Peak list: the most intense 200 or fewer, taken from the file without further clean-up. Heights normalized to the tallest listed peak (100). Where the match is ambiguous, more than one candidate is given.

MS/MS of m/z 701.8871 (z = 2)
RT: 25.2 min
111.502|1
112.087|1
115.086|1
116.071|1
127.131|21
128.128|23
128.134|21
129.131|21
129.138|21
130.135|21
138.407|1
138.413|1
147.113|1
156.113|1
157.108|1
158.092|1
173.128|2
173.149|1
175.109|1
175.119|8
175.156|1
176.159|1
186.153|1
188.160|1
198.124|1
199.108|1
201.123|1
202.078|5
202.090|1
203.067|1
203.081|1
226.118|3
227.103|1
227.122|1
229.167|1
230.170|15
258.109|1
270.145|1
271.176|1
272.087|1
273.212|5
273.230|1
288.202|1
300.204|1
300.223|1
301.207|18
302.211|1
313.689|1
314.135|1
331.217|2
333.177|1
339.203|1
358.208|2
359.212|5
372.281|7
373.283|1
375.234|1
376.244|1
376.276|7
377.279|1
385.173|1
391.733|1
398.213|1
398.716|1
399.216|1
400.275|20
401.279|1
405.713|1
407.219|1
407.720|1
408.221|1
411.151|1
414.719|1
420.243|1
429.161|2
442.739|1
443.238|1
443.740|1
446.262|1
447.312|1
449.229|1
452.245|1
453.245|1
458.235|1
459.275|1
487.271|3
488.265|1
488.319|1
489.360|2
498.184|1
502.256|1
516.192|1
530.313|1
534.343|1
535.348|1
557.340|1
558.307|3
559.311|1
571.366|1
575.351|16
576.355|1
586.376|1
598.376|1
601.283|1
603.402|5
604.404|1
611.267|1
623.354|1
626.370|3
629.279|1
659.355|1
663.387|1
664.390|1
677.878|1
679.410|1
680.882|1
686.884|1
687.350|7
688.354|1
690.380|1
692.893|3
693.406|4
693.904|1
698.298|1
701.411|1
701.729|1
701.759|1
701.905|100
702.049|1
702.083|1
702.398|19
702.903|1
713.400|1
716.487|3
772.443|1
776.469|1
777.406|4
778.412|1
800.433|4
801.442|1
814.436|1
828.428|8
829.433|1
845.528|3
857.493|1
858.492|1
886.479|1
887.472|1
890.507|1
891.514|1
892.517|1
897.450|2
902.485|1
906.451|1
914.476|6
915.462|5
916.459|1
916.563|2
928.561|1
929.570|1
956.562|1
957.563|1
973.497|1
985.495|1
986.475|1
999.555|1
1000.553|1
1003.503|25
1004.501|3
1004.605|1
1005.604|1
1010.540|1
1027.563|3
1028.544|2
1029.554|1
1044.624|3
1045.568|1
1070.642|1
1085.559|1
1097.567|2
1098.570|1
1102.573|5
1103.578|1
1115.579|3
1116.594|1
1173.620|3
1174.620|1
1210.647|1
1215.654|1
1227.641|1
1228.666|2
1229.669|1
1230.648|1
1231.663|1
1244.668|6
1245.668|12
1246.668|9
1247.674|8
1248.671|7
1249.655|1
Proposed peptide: (tmt)-AVPESDSLSIR, probability 99%
PTMs: a TMT 6/10/11-plex tag on the N-terminus
Molecular formula: C57[13C]4H104N15[15N]O21
Calculated mass: 1401.7666 Da
Explained intensity: 51%
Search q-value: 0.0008
Protein match: Sigma-54-dependent Fis family transcriptional regulator (EU348_17170, A0A411DR60)
Location: 388-398
Fragment annotation: 112.087 immonium R-NH3; 127.131 reporter; 128.128 reporter; 128.134 reporter; 129.131 reporter; 129.138 reporter; 130.135 reporter; 157.108 y1-H2O; 158.092 y1-NH3; 173.128 int(SL-CO); 175.119 y1; 199.108 int(PE-CO); 201.123 int(SL); 203.067 int(SD); 227.103 int(PE); 230.170 tag ion; 271.176 y2-NH3; 273.212 a1; 288.202 y2; 301.207 b1; 302.211 b1 isotope; 314.135 int(PES); 358.208 y3-NH3; 372.281 a2; 373.283 a2 isotope; 375.234 y3; 400.275 b2; 401.279 b2 isotope; 429.161 int(PESD); 488.319 y4; 502.256 y9^2; 516.192 int(PESDS); 557.340 y5-H2O; 575.351 y5; 576.355 y5 isotope; 598.376 a4; 626.370 b4; 629.279 int(PESDSL); 690.380 y6; 713.400 b5; 777.406 y7; 778.412 y7 isotope; 800.433 a6; 801.442 a6 isotope; 828.428 b6; 829.433 b6 isotope; 887.472 a7; 897.450 b7-H2O; 906.451 y8; 915.462 b7; 916.459 b7 isotope; 985.495 y9-H2O; 986.475 y9-NH3; 1000.553 a8; 1003.503 y9; 1004.501 y9 isotope; 1010.540 b8-H2O; 1028.544 b8; 1029.554 b8 isotope; 1097.567 b9-H2O; 1098.570 b9-H2O isotope; 1102.573 y10; 1103.578 y10 isotope; 1115.579 b9; 1210.647 b10-H2O; 1228.666 b10; 1229.669 b10 isotope

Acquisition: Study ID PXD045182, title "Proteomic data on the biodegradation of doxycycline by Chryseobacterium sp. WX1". Material from Chryseobacterium sp. P567 was analysed. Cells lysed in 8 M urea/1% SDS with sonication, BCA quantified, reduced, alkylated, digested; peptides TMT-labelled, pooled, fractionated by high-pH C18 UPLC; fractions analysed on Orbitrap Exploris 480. Recorded for this sample: strain: WX1; material: cells; time: 24 h; medium: doxycycline degradation medium. Digestion of the proteins employed trypsin. Data were collected with HCD fragmentation on Orbitrap Exploris 480.